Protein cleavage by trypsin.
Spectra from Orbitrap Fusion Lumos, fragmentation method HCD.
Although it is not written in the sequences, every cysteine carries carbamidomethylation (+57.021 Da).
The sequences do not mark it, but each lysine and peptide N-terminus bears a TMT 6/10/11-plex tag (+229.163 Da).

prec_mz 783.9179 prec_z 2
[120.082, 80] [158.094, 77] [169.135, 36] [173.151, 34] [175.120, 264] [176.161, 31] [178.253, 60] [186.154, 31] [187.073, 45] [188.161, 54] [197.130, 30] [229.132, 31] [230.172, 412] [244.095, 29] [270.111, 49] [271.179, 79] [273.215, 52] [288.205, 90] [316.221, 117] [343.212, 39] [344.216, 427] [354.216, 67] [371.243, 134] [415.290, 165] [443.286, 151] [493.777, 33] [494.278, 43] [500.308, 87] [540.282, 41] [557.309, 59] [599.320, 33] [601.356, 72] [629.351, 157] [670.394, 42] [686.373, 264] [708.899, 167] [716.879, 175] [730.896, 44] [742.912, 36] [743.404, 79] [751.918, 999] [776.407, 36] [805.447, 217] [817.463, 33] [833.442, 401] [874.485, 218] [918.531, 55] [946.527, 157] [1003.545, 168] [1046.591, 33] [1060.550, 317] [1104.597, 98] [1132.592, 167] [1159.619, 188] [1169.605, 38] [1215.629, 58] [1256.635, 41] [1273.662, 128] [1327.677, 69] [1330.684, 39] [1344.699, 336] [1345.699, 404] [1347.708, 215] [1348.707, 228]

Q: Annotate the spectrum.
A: 175.120 -> y1 | 288.205 -> y2 | 344.216 -> b1 | 443.286 -> b2 | 500.308 -> b3 | 629.351 -> b4 | 686.373 -> b5 | 833.442 -> b6 | 946.527 -> b7 | 1003.545 -> b8 | 1132.592 -> b9 | 158.094 -> y1-17 | 271.179 -> y2-17 | 371.243 -> y3-64 | 557.309 -> y5-64 | 670.394 -> y6-64 | 817.463 -> y7-64 | 874.485 -> y8-64 | 1060.550 -> y10-64 | 1159.619 -> y11-64 | 1215.629 -> b10-64 | 316.221 -> a1 | 415.290 -> a2 | 601.356 -> a4 | 805.447 -> a6 | 918.531 -> a7 | 1104.597 -> a9 | 751.918 -> prec-64^2+ | 244.095 -> int. GEG | 120.082 -> imm F | 230.172 -> intact tag

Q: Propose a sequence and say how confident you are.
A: NVGEGFIGEM[Oxidation]LR (firm)

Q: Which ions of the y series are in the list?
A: y1 and y2.

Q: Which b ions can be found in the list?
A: b1, b2, b3, b4, b5, b6, b7, b8 and b9.

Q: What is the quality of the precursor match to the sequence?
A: Calc. m/z 783.9110, error +8.8 ppm.

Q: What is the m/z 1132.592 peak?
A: The peak at m/z 1132.592 belongs to b9, i.e. the first 9 residues (NVGEGFIGE), charge 1+.